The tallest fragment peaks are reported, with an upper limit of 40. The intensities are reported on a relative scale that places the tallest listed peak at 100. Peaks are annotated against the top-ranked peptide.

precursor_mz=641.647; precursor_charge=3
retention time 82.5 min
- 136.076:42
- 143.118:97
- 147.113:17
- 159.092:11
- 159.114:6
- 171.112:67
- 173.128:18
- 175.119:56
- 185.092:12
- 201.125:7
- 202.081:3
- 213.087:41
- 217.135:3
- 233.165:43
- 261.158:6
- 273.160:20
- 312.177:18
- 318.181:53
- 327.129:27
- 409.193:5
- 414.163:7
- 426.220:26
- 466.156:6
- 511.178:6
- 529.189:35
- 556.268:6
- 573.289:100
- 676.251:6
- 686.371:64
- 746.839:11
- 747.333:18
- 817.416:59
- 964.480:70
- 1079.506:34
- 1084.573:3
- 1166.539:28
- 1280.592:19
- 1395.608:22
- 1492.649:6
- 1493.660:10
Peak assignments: 143.118 (a2), 171.112 (b2), 175.119 (y1), 185.092 (PD-CO internal), 202.081 (NS internal), 213.087 (PD internal), 233.165 (FL-CO internal), 261.158 (FL internal), 312.177 (y2), 318.181 (b3), 327.129 (PDN internal), 409.193 (y3-NH3), 414.163 (PDNS internal), 426.220 (y3), 529.189 (PDNSD internal), 573.289 (y4), 686.371 (y5), 746.839 (y12++), 817.416 (y6), 964.480 (y7), 1079.506 (y8), 1166.539 (y9), 1280.592 (y10), 1395.608 (y11), 1492.649 (y12), 1493.660 (y12 M+1)
Proposed peptide: AVFLPDNSDFMIFNHR
Confidence: high, 99%
Chemical formula: C88H127N23O24S
Calculated mass: 1921.9145 Da
Cleavages seen: 14 of 15
Neutral mass: 1921.919 Da
Residues the ladder does not order: A1-V2

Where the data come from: Sample from Arabidopsis thaliana. Conditions of this sample: strain: Col-0; material: roots; treatment: naphthyl acetic acid; dose: 5 µM; time: 3 days after treatment (17 days growth); medium: 0.3x Murashige and Skoog, 1% sucrose, liquid; extract: anti-GFP co-immunoprecipitation of crosslinked microsomes. The proteins had been digested by trypsin. The measurements were made on Q Exactive.